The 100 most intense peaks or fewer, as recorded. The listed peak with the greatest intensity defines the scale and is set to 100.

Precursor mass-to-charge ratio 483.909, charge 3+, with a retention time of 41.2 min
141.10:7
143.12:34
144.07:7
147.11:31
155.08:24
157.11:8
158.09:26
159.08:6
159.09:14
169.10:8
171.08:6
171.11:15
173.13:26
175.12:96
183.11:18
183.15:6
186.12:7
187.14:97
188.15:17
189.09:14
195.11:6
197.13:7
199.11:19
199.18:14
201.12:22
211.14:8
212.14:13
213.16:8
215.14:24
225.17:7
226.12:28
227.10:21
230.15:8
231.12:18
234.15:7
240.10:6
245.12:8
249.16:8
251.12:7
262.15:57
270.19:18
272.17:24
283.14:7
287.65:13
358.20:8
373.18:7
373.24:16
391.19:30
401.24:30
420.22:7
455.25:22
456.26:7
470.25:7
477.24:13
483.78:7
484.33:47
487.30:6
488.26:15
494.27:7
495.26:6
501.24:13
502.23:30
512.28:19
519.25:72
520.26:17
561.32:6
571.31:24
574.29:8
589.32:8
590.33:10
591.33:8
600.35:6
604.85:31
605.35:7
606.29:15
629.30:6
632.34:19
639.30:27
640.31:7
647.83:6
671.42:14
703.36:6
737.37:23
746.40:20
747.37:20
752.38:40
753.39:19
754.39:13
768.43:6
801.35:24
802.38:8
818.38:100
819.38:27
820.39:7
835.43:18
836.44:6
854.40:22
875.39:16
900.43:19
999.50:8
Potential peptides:
#1 RLMSTNDLQESR	99%
Calculated monoisotopic mass: 1448.7042 Da
Explained intensity: 40%
Backbone bonds with an ion: 10 of 11
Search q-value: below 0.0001
Protein match: Legumain (LGMN, F6QSX9)
Neutral mass: 1448.705 Da
Fragment annotation: y1 (175.12), y2 (262.15), y3 (391.19), y4 (519.25), y5 (632.34), y6 (747.37), b2 (270.19), b3 (401.24), b3^2 (201.12), b4 (488.26), b5 (589.32), b6 (703.36), b7 (818.38), y1-18 (157.11), y1-17 (158.09), y2-17 (245.12), y3-18 (373.18), y4-18 (501.24), y4-17 (502.23), y4-18^2 (251.12), b4-18 (470.25), b5-18 (571.31), b7-17 (801.35), b11-18^2 (629.30), a3 (373.24), a5 (561.32), y4 iso1 (520.26), b7 iso1 (819.38), b7 iso2 (820.39)

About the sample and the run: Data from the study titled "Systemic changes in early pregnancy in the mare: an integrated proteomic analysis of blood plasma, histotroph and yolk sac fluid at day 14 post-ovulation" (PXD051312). Origin (species): Equus caballus. Plasma lysed in Na2CO3 with inhibitors, sonicated, urea/thiourea denatured, reduced (DTT), alkylated (iodoacetamide), Lys-C/trypsin digested, lipids precipitated with formic acid, desalted; processed in batches of 12; LC-MS/MS on Orbitrap (Exactive Plus / Exploris 480). The enzyme used for digestion was trypsin. Which fragmentation method? HCD.